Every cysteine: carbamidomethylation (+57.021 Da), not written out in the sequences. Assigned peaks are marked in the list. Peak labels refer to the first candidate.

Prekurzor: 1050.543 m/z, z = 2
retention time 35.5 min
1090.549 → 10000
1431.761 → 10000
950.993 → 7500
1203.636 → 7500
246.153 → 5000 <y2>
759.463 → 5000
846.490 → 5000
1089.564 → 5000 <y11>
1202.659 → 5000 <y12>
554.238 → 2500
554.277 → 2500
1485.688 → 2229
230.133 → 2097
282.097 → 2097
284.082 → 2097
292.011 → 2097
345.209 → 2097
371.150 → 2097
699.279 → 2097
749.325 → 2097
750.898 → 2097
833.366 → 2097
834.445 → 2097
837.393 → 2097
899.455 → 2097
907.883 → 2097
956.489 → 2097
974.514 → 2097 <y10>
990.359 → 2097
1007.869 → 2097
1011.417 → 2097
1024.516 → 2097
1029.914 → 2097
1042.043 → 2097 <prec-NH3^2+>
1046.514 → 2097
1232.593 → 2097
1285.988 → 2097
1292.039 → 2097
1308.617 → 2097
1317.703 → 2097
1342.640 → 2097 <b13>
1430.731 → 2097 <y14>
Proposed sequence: SLPDSAVDLIDESAATVAVAR, 90%
Modified residues: none
Theoretical neutral mass: 2099.0746 Da
Explained intensity: 18%
Bonds covered: 6 of 20
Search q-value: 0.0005
Neutral mass: 2099.071 Da

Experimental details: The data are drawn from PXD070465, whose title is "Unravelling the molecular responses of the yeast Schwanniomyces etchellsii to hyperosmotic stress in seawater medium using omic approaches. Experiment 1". Sample conditions: organism: Schwanniomyces etchellsii; strain: CECT 11406; material: yeast cells. Proteins were subjected to digestion with trypsin. These spectra were measured on TripleTOF 6600+.